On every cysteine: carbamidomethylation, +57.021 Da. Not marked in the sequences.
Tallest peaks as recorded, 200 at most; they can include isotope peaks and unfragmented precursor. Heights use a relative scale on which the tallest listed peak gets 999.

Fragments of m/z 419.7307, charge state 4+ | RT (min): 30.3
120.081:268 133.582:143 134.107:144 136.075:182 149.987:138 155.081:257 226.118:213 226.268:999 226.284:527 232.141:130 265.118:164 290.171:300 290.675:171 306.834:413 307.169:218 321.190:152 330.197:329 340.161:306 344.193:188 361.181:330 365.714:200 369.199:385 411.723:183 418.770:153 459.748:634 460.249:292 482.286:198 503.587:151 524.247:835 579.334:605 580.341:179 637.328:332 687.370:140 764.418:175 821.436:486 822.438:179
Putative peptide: KKGEPFAPGANPLHGR (99%)
Modified residues: none | Formula: C75H118N24O20 | Theoretical neutral mass: 1674.8954 Da | Precursor mass error: -1.0 ppm | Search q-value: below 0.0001 | Measured neutral mass: 1674.894 Da | Residues the ladder does not order: K1-F6, A10-N11, G15-R16
Ions assigned: F immonium 120.081 | PG internal 155.081 | APG internal 226.118 | y2 232.141 | y5^2 290.171 | y5^2 13C 290.675 | y9^3 306.834 | y9^3 13C 307.169 | PGAN internal 340.161 | b6^2 344.193 | y3 369.199 | y9^2 459.748 | y9^2 13C 460.249 | y4 482.286 | y5 579.334 | y5 13C 580.341 | y7 764.418 | y8 821.436 | y8 13C 822.438

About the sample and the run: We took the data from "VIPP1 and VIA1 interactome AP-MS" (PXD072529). Species listed for the study: Synechocystis sp. PCC 6803 and Chlamydomonas reinhardtii. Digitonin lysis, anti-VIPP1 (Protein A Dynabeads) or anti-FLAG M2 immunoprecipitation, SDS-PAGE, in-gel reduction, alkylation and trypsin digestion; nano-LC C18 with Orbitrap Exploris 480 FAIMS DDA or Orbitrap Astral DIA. Experimental condition: extract: co-immunoprecipitation eluate, in-gel trypsin digest. Peptides were produced with trypsin as the protease. The fragmentation method was HCD.